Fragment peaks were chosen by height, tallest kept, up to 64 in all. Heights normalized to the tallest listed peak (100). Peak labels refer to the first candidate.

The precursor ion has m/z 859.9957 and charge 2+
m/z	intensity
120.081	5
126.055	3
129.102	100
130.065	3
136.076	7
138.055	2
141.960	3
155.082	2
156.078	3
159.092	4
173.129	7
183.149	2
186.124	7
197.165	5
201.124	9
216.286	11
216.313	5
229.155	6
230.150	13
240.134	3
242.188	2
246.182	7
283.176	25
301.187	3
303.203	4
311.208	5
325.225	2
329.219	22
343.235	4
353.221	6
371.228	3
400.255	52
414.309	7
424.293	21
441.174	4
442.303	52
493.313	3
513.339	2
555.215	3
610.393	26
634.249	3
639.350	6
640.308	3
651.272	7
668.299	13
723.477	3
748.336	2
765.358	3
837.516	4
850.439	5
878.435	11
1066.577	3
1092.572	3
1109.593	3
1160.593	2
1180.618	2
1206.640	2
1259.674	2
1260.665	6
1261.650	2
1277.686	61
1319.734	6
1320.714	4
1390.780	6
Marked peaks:
246.182,y2
303.203,y3
400.255,y4
513.339,y5
610.393,y6
723.477,y7
837.516,y8
1277.686,y12
639.350,y12++
1390.780,y13
201.124,b2
329.219,b3
442.303,b4
1109.593,b10
1206.640,b11
1319.734,b12
229.155,y2-NH3
1259.674,y12-H2O
1260.665,y12-NH3
311.208,b3-H2O
424.293,b4-H2O
1092.572,b10-NH3
173.129,a2
414.309,a4
155.082,int PG
186.124,int GK
230.150,int TK
242.188,int KI
283.176,int PGK
325.225,int TKI-H2O
343.235,int TKI
441.174,int PNND
493.313,int PLPGK
555.215,int PNNDN
668.299,int PNNDNL
Sequences that fit:
1. VTKIPNNDNLPLPGKV (99%)
Molecular formula: C77H131N21O23 | Precursor mass error: +2.4 ppm | From protein: Uncharacterized protein (HERILL_LOCUS11319, A0A7R8YWS3) | Protein's organism: Hermetia illucens | Observed mass: 1717.977 Da

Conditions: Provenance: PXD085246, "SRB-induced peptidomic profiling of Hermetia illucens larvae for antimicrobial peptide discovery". The sample derives from Hermetia illucens. The study looks for antimicrobial peptides that black soldier fly larvae make when challenged with the sulfate-reducing bacterium Desulfovibrio vulgaris. Fifth-instar larvae injected with D. vulgaris were compared with untreated control larvae by peptidomics, and upregulated peptides were screened as antimicrobial candidates. Experimental condition: material: whole larvae; time: fifth-instar larvae, 24 h after challenge; treatment: untreated control; extract: 8 M urea lysate, ultrafiltration filtrate (peptides). The peptides were not produced by a protease digestion step. Instrument used: Q Exactive HF-X. Fragmentation used: HCD.